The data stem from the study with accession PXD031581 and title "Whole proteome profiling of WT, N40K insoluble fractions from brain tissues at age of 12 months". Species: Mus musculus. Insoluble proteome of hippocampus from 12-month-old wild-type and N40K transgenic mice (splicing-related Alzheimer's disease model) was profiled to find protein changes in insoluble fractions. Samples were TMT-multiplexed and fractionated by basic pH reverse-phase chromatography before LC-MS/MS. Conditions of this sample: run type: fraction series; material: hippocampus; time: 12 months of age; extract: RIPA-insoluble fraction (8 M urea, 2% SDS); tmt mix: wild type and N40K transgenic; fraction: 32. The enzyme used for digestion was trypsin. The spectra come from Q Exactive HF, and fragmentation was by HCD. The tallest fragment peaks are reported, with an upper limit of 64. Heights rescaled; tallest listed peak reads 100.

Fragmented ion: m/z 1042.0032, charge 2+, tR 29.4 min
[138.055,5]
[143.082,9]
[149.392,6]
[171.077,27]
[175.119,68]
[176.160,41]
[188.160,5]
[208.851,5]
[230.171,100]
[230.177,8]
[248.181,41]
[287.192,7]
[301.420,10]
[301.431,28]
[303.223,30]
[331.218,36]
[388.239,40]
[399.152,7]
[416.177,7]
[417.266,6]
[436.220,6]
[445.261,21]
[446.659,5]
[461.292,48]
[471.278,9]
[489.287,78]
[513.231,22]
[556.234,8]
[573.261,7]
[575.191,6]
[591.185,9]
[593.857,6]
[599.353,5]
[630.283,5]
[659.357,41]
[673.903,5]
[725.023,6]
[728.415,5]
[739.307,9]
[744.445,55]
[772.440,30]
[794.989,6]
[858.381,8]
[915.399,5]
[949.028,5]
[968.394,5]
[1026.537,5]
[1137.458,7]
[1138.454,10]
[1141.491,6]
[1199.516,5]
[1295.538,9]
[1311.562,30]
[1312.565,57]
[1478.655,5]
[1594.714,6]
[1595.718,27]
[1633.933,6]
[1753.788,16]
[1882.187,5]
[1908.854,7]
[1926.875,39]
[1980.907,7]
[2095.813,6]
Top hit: (+229.16)-TGTP(+15.99)GLP(+15.99)GP(+15.99)P(+15.99)GPMGP(+15.99)P(+15.99)GDR
Certainty: likely
Close rivals: nothing close
Matched peaks: 175.119: y1, 573.261: y5, 630.283: y6, 858.381: y8, 915.399: y9, 1141.491: y11, 1311.562: y13, 1594.714: y16, 331.218: b1, 388.239: b2, 489.287: b3, 659.357: b5, 772.440: b6, 556.234: y5-NH3, 471.278: b3-H2O, 303.223: a1, 461.292: a3, 744.445: a6, 143.082: int P(+15.99)G-CO, 171.077: int P(+15.99)G, 399.152: int P(+15.99)P(+15.99)GD, 230.171: tag ion